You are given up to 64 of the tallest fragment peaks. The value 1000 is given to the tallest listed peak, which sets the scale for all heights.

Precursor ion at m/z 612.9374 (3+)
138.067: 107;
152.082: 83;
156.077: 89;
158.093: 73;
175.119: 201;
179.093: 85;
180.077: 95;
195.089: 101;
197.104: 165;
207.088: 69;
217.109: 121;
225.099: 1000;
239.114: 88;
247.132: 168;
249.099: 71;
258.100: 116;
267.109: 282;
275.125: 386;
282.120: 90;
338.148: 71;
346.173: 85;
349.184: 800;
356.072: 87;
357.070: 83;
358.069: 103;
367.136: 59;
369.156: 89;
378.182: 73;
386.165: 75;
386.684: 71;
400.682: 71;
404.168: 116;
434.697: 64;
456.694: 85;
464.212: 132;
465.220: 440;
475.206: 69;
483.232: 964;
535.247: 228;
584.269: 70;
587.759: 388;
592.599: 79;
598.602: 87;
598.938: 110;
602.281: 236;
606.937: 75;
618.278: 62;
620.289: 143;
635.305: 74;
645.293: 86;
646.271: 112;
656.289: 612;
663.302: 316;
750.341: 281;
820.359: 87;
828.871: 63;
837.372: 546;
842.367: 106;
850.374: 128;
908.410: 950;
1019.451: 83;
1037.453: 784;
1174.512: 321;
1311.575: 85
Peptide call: HSGSR[+0.9840]HHEASSQADSSR, probability 0.90
Mods: citrullination on R5 | Chemical formula: C70H109N29O30 | Calculated monoisotopic mass: 1835.7895 Da | Mass error: +0.5 ppm | Intensity explained: 70%
Annotation: 225.099 b2 | 908.410 y9 | 349.184 y3 | 1037.453 y10 | 656.289 y12^2+ | 837.372 y8 | 587.759 b11^2+ | 275.125 int HH | 1174.512 b11 | 663.302 b6 | 267.109 int HE | 750.341 y7 | 535.247 y5 | 175.119 y1 | 247.132 int HH-CO | 197.104 a2 | 464.212 y4 | 850.374 y16^2+ | 404.168 int HHE | 646.271 b6-NH3 | 282.120 b3 | 369.156 b4 | 239.114 int HE-CO | 645.293 b6-H2O | 456.694 b8-NH3^2+ | 1311.575 y12 | 1019.451 y10-H2O | 606.937 p-H2O^3+ | 635.305 a6 | 158.093 y1-NH3 | 338.148 int HEA | 249.099 int HE-H2O | 400.682 b7^2+ | 207.088 b2-H2O | 475.206 int HHEA

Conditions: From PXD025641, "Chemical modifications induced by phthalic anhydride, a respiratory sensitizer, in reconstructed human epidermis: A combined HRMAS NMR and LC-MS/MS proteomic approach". The analysed material came from Homo sapiens. Enzymatic digestion was performed using trypsin. The instrument in this experiment was Q Exactive HF.